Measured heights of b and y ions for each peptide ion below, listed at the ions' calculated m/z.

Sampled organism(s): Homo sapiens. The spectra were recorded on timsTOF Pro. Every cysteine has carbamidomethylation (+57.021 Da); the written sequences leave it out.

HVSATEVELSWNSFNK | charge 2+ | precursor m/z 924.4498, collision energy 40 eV
237.135 (I=1000) = b_2
609.299 (I=623) = y_5
625.294 (I=181) = b_6
724.362 (I=486) = b_7
853.405 (I=587) = b_8
966.489 (I=145) = b_9
1124.537 (I=659) = y_9
1440.675 (I=486) = b_13
1611.765 (I=261) = y_14

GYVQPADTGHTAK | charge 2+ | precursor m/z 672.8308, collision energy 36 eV
218.150 (I=126) = y_2
319.198 (I=290) = y_3
320.160 (I=546) = b_3
448.219 (I=372) = b_4
456.257 (I=416) = y_4
513.278 (I=357) = y_5
614.326 (I=232) = y_6
729.353 (I=614) = y_7
800.390 (I=739) = y_8
897.442 (I=1000) = y_9
1025.501 (I=575) = y_10
1124.569 (I=106) = y_11

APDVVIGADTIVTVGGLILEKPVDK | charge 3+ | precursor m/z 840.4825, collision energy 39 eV
383.193 (I=405) = b_4
458.261 (I=636) = y_4
482.261 (I=1000) = b_5
584.850 (I=526) = y_11(2+)
586.356 (I=595) = y_5
595.345 (I=474) = b_6
652.366 (I=295) = b_7
715.398 (I=549) = y_6
828.483 (I=538) = y_7
841.509 (I=584) = y_16(2+)
939.478 (I=231) = b_10
941.567 (I=266) = y_8
963.051 (I=451) = y_19(2+)
1019.593 (I=428) = y_20(2+)
1052.562 (I=353) = b_11
1069.128 (I=572) = y_21(2+)
1168.694 (I=277) = y_11
1176.175 (I=509) = y_23(2+)
1267.762 (I=532) = y_12

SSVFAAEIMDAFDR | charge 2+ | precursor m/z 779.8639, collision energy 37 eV
274.140 (I=1000) = b_3
421.208 (I=138) = b_4
437.214 (I=442) = y_3
492.245 (I=542) = b_5
508.251 (I=486) = y_4
563.282 (I=409) = b_6
623.278 (I=354) = y_5
692.325 (I=840) = b_7
754.319 (I=381) = y_6
867.403 (I=354) = y_7
996.445 (I=392) = y_8
1067.483 (I=398) = y_9
1138.520 (I=873) = y_10
1285.588 (I=453) = y_11

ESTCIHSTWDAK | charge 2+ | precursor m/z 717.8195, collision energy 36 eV
218.150 (I=1000) = y_2
333.177 (I=734) = y_3
478.160 (I=434) = b_4
620.304 (I=461) = y_5
707.336 (I=371) = y_6
728.303 (I=524) = b_6
844.395 (I=245) = y_7
957.479 (I=503) = y_8
1117.510 (I=77) = y_9

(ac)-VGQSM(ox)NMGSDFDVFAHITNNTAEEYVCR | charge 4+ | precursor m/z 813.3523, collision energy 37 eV
335.150 (I=676) = y_2
434.218 (I=590) = y_3
597.281 (I=1000) = y_4
726.324 (I=561) = y_5
735.338 (I=446) = y_12(2+)
855.367 (I=842) = y_6
891.367 (I=252) = b_16(2+)
912.920 (I=446) = y_15(2+)
926.404 (I=432) = y_7
998.432 (I=374) = b_18(2+)
1027.451 (I=734) = y_8
1093.502 (I=65) = y_18(2+)

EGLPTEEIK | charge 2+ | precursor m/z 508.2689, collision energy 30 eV
389.239 (I=1000) = y_3
518.282 (I=664) = y_4
619.330 (I=712) = y_5
627.298 (I=896) = b_6
716.383 (I=208) = y_6

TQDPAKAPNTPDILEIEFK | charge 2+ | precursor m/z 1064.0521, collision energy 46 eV
423.224 (I=358) = y_3
442.193 (I=431) = b_4
536.308 (I=474) = y_4
665.350 (I=343) = y_5
712.362 (I=1000) = b_7
891.519 (I=285) = y_7
923.458 (I=533) = b_9
1024.506 (I=197) = b_10
1103.598 (I=825) = y_9
1486.779 (I=292) = y_13